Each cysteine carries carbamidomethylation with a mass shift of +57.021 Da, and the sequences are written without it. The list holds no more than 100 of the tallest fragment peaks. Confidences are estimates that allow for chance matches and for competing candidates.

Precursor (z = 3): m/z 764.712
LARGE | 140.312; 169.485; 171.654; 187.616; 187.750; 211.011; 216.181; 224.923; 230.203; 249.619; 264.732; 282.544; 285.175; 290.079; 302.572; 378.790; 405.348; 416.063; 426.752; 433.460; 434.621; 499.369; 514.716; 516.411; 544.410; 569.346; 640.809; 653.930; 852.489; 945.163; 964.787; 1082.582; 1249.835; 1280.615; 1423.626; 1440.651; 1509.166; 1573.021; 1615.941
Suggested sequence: VIDHTLDEK[Succinyl]ECPSVPPTVR
Confidence: weak, 60%
Fragment matches: 285.175 y5++, 426.752 y8++, 569.346 y5+, 640.809 b10++, 852.489 y8+, 1280.615 b10+, 1423.626 b11-NH3+, 1440.651 b11+

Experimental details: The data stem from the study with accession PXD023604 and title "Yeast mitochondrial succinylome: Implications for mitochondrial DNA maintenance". Sampled organism(s): Saccharomyces cerevisiae. Conditions of this sample: material: mitochondria (mitoplasts); genotype: wild type; extract: anti-succinyllysine enrichment. Cleavage enzyme: trypsin. Mass spectrometer: LTQ Orbitrap Elite. Fragmentation method: HCD.